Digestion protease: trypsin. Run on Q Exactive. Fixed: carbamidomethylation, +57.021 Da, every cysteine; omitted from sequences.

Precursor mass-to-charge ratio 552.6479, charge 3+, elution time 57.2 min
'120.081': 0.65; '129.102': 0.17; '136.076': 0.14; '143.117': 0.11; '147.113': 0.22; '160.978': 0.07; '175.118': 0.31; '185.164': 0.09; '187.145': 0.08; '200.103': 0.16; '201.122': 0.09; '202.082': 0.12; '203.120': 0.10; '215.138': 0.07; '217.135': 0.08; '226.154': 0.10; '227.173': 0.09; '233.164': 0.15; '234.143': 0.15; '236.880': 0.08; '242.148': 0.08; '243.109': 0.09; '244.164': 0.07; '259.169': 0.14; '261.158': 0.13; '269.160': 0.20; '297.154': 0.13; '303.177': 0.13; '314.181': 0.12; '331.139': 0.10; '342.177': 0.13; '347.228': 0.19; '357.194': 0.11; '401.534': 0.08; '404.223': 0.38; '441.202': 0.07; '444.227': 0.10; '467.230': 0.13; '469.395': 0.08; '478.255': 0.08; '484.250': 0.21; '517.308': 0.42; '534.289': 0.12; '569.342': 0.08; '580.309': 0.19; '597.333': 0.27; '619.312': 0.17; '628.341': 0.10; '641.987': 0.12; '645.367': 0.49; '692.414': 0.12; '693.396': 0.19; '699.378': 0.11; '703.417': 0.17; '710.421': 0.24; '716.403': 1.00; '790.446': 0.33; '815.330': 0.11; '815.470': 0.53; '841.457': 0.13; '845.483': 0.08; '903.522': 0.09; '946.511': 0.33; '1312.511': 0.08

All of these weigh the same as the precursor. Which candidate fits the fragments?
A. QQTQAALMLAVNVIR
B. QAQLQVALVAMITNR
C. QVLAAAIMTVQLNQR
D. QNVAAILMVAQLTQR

Answer: D
The b and y ion matches total 1 for A, 2 for B, 2 for C and 14 for D.

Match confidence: 0.99
Annotated peaks:
175.118  y1
187.145  int. LT-CO
200.103  int. AQ
215.138  int. LT
227.173  int. IL
242.148  int. QL
243.109  b2
303.177  y2
314.181  a3
342.177  b3
404.223  y3
484.250  b5
517.308  y4
569.342  a6
580.309  b6-NH3
597.333  b6
628.341  y5-NH3
645.367  y5
693.396  b7-NH3
699.378  y6-NH3
710.421  b7
716.403  y6
815.470  y7
841.457  b8
946.511  y8